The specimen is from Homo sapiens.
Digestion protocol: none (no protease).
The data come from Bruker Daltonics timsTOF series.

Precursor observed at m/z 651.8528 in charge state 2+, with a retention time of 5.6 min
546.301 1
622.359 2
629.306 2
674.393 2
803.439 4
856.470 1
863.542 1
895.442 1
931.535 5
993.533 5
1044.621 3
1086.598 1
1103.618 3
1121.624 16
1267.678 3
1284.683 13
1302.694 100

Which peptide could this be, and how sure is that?
EEIKEKVHKY
P(correct): 99%

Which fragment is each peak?
546.301 (y4), 629.306 (b5), 674.393 (y5), 803.439 (y6), 856.470 (b7), 931.535 (y7), 993.533 (b8), 1044.621 (y8), 1103.618 (b9-H2O), 1121.624 (b9), 1302.694 (precursor)

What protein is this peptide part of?
Ras association domain-containing protein 3 (RASSF3, Q86WH2), residues 52 to 61.